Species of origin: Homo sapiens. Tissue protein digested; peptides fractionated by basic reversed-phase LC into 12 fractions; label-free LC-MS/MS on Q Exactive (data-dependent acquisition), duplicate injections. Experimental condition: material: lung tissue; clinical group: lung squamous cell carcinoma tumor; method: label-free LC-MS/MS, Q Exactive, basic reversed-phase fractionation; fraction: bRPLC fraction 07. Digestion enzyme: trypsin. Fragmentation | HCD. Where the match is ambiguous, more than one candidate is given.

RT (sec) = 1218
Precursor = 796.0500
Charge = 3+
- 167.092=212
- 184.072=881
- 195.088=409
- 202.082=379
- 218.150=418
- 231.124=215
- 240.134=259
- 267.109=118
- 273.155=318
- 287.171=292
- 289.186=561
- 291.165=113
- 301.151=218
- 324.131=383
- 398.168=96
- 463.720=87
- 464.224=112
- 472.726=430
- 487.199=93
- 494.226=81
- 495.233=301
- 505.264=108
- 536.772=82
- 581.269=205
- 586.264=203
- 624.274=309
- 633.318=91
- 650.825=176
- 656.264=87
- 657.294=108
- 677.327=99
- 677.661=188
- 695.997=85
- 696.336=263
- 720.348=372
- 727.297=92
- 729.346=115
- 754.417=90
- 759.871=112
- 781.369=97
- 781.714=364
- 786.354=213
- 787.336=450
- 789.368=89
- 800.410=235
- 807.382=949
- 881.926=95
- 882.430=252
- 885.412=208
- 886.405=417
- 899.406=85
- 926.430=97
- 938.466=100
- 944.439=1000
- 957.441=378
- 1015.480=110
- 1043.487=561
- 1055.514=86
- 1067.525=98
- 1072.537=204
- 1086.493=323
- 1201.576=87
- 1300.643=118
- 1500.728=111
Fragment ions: 218.150 y2 | 289.186 y3 | 505.264 y5 | 633.318 y6 | 720.348 y7 | 807.382 y8 | 944.439 y9 | 472.726 y9^2 | 1072.537 y10 | 536.772 y10^2 | 1201.576 y11 | 1300.643 y12 | 650.825 y12^2 | 1500.728 y14 | 800.410 y15^2 | 881.926 y16^2 | 1043.487 y19^2 | 695.997 y19^3 | 202.082 b2 | 301.151 b3 | 495.233 b5 | 624.274 b6 | 787.336 b7 | 886.405 b8 | 957.441 b9 | 1086.493 b10 | 789.368 y8-H2O | 926.430 y9-H2O | 463.720 y9-H2O^2 | 1055.514 y10-NH3 | 184.072 b2-H2O | 781.369 b14-H2O^2 | 273.155 a3 | 167.092 int GH-CO | 195.088 int GH | 267.109 int HE | 324.131 int GHE
Peptide call: (+43.01)-SAVGHEYVAEVEKHSSQTDAAK [99%]
Molecular formula: C100H156N30O38
Mass error: +3.6 ppm
Explained intensity: 73%
Cleavages seen: 17 of 21
Species: Homo sapiens